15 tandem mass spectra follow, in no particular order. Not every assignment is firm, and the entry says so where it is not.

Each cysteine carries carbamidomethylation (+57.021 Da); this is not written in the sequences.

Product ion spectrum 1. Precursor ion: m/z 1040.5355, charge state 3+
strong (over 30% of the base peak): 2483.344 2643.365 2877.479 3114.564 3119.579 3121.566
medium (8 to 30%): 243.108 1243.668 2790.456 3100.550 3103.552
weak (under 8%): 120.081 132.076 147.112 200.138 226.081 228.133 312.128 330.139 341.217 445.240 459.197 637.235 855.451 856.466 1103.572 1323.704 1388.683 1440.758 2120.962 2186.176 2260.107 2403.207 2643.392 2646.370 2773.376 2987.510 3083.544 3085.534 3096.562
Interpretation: NQSFCPTVNLDKLWTLVSEQTRVNAAK (prob. 90%)
Fragment annotation: [(147.112, "y1"), (1103.572, "y10"), (2186.176, "y19"), (2483.344, "y22"), (2643.392, "y23"), (2790.456, "y24"), (2877.479, "y25"), (243.108, "b2"), (330.139, "b3"), (637.235, "b5"), (200.138, "y2-H2O"), (2987.510, "y26-H2O"), (226.081, "b2-NH3"), (312.128, "b3-H2O"), (459.197, "b4-H2O"), (3119.579, "precursor"), (120.081, "imm F")]

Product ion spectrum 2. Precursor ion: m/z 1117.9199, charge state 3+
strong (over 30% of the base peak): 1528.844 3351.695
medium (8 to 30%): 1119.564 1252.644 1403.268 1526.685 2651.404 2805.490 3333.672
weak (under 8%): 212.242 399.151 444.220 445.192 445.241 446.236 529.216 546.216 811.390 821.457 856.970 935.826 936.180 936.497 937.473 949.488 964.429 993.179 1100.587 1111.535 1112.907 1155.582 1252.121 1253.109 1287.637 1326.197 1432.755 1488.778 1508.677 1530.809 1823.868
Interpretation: GGGGFGGGPGPGGLQSGQTIALPAQGLIEFRDALAK (prob. 60%)
Fragment annotation: [(949.488, "y8"), (1528.844, "y14"), (821.457, "y15(2+)"), (856.970, "y16(2+)"), (2651.404, "y26"), (1326.197, "y26(2+)"), (2805.490, "y28"), (1403.268, "y28(2+)"), (1488.778, "y31(2+)"), (1526.685, "b19"), (1823.868, "b22"), (529.216, "b8-H2O"), (1508.677, "b19-H2O"), (3351.695, "precursor")]

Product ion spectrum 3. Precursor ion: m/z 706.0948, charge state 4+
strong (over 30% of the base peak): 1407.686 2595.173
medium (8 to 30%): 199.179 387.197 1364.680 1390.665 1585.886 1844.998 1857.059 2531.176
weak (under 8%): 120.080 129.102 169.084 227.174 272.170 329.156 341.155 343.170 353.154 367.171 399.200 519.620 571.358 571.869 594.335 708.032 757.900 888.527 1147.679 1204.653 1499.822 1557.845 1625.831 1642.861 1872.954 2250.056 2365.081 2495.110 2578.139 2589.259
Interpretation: LITEDVQGKNCLTNFHGM(+15.99)DLTRDK (prob. 60%)
Fragment annotation: [(2250.056, "y19"), (2365.081, "y20"), (2595.173, "y22"), (227.174, "b2"), (129.102, "y1-H2O"), (2578.139, "y22-NH3"), (199.179, "a2"), (120.080, "imm F")]

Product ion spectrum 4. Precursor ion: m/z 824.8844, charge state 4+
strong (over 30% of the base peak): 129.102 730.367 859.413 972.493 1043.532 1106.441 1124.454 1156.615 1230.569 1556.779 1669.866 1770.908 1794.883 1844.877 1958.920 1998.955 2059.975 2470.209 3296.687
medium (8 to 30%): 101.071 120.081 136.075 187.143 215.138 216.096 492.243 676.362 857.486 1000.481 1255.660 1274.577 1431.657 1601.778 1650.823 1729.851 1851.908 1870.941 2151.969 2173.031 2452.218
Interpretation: M(+15.99)M(+15.99)VDKDGDVTITNDGATILSMMDVDHQIAK (prob. 60%)
Fragment annotation: [(1274.577, "y11"), (1729.851, "y16"), (1844.877, "y17"), (1958.920, "y18"), (2059.975, "y19"), (2173.031, "y20"), (1124.454, "b10"), (129.102, "y1-H2O"), (1106.441, "b10-H2O"), (101.071, "imm Q")]

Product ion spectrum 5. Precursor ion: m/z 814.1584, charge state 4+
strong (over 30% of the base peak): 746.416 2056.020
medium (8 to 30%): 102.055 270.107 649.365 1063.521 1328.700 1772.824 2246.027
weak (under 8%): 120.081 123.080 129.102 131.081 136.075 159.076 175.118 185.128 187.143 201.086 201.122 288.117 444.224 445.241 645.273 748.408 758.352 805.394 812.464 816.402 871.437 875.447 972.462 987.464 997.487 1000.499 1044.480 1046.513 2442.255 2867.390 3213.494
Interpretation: ASEVEEILDGNDEKYKAVSISTEPPTYLR (prob. 90%)
Fragment annotation: [(175.118, "y1"), (649.365, "y5"), (746.416, "y6"), (875.447, "y7"), (2867.390, "y25"), (159.076, "b2"), (288.117, "b3"), (645.273, "b6"), (758.352, "b7"), (871.437, "b8"), (1046.513, "y9-NH3"), (270.107, "b3-H2O"), (987.464, "b18-NH3(2+)"), (131.081, "a2"), (201.122, "int(SI)"), (102.055, "imm E"), (136.075, "imm Y")]

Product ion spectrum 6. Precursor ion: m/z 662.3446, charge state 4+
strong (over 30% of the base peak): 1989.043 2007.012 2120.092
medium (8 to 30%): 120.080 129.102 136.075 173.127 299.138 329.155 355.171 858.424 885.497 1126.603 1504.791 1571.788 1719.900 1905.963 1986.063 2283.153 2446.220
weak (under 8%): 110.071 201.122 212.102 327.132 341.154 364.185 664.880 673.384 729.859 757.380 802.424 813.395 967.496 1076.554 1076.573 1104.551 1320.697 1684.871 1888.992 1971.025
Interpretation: SIYYITGESKEQVANSAFVERVR (prob. 90%)
Fragment annotation: [(1504.791, "y13"), (1719.900, "y15"), (1905.963, "y17"), (2007.012, "y18"), (2120.092, "y19"), (2283.153, "y20"), (2446.220, "y21"), (201.122, "b2"), (364.185, "b3"), (173.127, "a2"), (299.138, "int(YY-CO)"), (327.132, "int(YY)"), (120.080, "imm F"), (136.075, "imm Y")]

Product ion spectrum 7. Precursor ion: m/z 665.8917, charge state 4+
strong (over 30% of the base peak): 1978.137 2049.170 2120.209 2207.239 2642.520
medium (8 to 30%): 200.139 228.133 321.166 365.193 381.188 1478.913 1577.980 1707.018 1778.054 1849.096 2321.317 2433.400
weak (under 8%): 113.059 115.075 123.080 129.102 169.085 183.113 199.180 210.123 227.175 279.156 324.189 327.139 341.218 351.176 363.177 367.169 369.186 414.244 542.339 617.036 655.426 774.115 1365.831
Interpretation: QVLLSAAEAAEVILRVDNIIKAAPR (prob. 99%)
Fragment annotation: [(414.244, "y4"), (542.339, "y5"), (655.426, "y6"), (1365.831, "y12"), (1478.913, "y13"), (1577.980, "y14"), (1707.018, "y15"), (1778.054, "y16"), (1849.096, "y17"), (617.036, "y17(3+)"), (1978.137, "y18"), (2049.170, "y19"), (2120.209, "y20"), (2207.239, "y21"), (774.115, "y22(3+)"), (2433.400, "y23"), (228.133, "b2"), (341.218, "b3"), (210.123, "b2-H2O"), (324.189, "b3-NH3"), (200.139, "a2"), (199.180, "int(LL-CO)"), (227.175, "int(LL)")]

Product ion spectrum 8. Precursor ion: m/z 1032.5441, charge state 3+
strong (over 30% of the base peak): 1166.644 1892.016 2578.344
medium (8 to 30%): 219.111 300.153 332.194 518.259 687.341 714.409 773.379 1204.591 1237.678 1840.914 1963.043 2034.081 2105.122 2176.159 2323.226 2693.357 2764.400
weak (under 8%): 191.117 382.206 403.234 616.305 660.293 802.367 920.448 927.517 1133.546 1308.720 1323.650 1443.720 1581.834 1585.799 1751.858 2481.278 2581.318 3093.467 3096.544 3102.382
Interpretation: AFLADPSAFAAAAPAAAATTAAPAAAAAPAKAEAK (prob. 99%)
Fragment annotation: [(714.409, "y7"), (927.517, "y10"), (1166.644, "y13"), (1237.678, "y14"), (1308.720, "y15"), (1581.834, "y18"), (1892.016, "y22"), (1963.043, "y23"), (2034.081, "y24"), (2105.122, "y25"), (2176.159, "y26"), (2323.226, "y27"), (2481.278, "y29"), (2578.344, "y30"), (2693.357, "y31"), (2764.400, "y32"), (219.111, "b2"), (332.194, "b3"), (403.234, "b4"), (518.259, "b5"), (773.379, "b8"), (920.448, "b9"), (1133.546, "b12"), (1204.591, "b13"), (1443.720, "b16"), (1585.799, "b18"), (1840.914, "b21-H2O"), (191.117, "a2"), (300.153, "int(LAD)"), (382.206, "int(PAAAA)")]

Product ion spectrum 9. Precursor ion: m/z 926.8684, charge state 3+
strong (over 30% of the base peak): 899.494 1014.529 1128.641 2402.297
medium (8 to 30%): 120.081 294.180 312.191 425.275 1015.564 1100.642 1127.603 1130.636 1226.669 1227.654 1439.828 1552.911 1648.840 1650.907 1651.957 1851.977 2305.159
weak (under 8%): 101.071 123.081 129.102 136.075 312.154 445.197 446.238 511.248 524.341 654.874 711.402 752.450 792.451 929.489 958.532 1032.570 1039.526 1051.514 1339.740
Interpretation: LNRLYGIQGIPTLIVLDPQGEVITR (prob. 90%)
Fragment annotation: [(899.494, "y8"), (1014.529, "y9"), (1127.603, "y10"), (1226.669, "y11"), (1339.740, "y12"), (1650.907, "y15"), (958.532, "b8"), (1015.564, "b9"), (1128.641, "b10"), (1439.828, "b13"), (1552.911, "b14"), (1651.957, "b15"), (654.874, "b12-H2O(2+)"), (711.402, "b13-H2O(2+)"), (294.180, "int(IPT-H2O)"), (312.191, "int(IPT)"), (425.275, "int(IPTL)"), (511.248, "int(PQGEV)"), (524.341, "int(PTLIV)"), (101.071, "imm Q"), (136.075, "imm Y")]

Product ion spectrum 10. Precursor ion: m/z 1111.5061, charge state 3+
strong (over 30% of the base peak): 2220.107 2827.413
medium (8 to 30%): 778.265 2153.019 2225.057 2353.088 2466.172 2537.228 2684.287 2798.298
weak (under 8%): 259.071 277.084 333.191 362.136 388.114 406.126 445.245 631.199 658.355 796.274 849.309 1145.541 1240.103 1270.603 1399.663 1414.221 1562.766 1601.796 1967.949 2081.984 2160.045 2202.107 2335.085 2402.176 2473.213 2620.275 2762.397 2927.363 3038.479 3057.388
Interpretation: EM(+15.99)EENFALEAANYQDTIGRLQDEIQNM(+15.99)K (prob. 90%)
Fragment annotation: [(1967.949, "y16"), (2081.984, "y17"), (2153.019, "y18"), (2353.088, "y20"), (2466.172, "y21"), (2537.228, "y22"), (2684.287, "y23"), (2798.298, "y24"), (1399.663, "y24(2+)"), (2927.363, "y25"), (277.084, "b2"), (406.126, "b3"), (796.274, "b6"), (2160.045, "y19-CH4SO"), (2335.085, "y20-H2O"), (2402.176, "y21-CH4SO"), (2473.213, "y22-CH4SO"), (2620.275, "y23-CH4SO"), (259.071, "b2-H2O"), (388.114, "b3-H2O"), (631.199, "b5-H2O"), (778.265, "b6-H2O"), (849.309, "b7-H2O")]

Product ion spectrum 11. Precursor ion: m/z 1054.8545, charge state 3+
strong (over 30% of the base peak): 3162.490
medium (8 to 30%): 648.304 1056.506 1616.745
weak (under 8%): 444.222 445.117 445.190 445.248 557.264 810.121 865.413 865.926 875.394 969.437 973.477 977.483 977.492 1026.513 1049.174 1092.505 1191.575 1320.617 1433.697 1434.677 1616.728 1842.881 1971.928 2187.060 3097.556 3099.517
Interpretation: RDNYVPEVSALDQEIIEVDPDTKEM(+15.99)LK (prob. 90%)
Fragment annotation: [(977.492, "y8"), (1092.505, "y9"), (1191.575, "y10"), (1320.617, "y11"), (1433.697, "y12"), (648.304, "b5"), (973.477, "b8"), (1616.745, "b14"), (865.413, "b15(2+)"), (1842.881, "b16"), (1971.928, "b17"), (557.264, "b10-H2O(2+)"), (977.483, "b17-H2O(2+)"), (1049.174, "precursor-NH3(3+)"), (3162.490, "precursor")]

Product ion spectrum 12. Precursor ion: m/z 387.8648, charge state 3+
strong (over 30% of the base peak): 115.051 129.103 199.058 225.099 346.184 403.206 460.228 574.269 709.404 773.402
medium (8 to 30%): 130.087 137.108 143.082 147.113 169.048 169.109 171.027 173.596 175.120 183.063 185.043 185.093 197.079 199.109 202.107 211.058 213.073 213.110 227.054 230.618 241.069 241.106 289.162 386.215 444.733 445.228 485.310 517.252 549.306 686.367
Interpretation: VKM(+15.99)AAAGGGGGGGR (prob. 99%)
Fragment annotation: [(175.120, "y1"), (289.162, "y3"), (346.184, "y4"), (173.596, "y4(2+)"), (403.206, "y5"), (202.107, "y5(2+)"), (460.228, "y6"), (230.618, "y6(2+)"), (517.252, "y7"), (574.269, "y8")]

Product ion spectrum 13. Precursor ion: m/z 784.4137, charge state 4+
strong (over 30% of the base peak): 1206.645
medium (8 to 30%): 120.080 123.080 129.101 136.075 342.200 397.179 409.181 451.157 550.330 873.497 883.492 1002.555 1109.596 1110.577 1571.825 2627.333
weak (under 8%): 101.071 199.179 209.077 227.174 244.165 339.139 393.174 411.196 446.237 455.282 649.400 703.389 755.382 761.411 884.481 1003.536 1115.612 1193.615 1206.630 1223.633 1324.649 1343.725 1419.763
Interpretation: GASYLLMGQVEENRGPILPPESFVVLYR (prob. 60%)
Fragment annotation: [(550.330, "y4"), (649.400, "y5"), (883.492, "y7"), (1109.596, "y9"), (1206.645, "y10"), (101.071, "a2"), (120.080, "imm F"), (136.075, "imm Y")]

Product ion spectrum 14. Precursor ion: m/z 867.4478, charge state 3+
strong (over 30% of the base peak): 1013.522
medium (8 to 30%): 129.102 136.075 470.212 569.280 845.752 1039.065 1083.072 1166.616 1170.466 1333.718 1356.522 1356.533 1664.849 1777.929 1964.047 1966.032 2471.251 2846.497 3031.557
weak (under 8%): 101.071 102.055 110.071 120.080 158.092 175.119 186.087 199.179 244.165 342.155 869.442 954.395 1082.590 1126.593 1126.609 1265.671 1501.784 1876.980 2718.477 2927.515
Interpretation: EGSYSISVLYGEEEVPRSPFKVK (prob. 90%)
Fragment annotation: [(1501.784, "y13"), (1664.849, "y14"), (1777.929, "y15"), (1876.980, "y16"), (1964.047, "y17"), (1039.065, "y18(2+)"), (1082.590, "y19(2+)"), (2471.251, "y22"), (129.102, "y1-H2O"), (102.055, "a1"), (120.080, "imm F"), (136.075, "imm Y")]

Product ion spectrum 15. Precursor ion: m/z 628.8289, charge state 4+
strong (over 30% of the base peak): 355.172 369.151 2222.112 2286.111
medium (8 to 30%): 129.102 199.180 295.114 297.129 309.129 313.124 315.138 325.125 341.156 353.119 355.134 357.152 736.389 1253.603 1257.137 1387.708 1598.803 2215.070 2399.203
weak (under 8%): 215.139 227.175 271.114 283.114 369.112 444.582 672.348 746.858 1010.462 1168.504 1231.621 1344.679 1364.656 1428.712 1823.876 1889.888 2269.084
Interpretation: IIAAKDHASIQM(+15.99)NVAEVDRTTGR (prob. 60%)
Fragment annotation: [(1364.656, "y12"), (746.858, "y13(2+)"), (2215.070, "y20"), (2286.111, "y21"), (2399.203, "y22"), (227.175, "b2"), (1428.712, "y13-CH4SO"), (2222.112, "y21-CH4SO"), (2269.084, "y21-NH3"), (199.180, "a2")]

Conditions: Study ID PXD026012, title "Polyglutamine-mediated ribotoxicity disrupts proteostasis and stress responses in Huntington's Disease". Organisms in this study: Homo sapiens and Mus musculus. Peptides were produced with trypsin as the protease. Peaks come from MaxQuant's processed lists, in which most multiply charged fragments are given as 1+.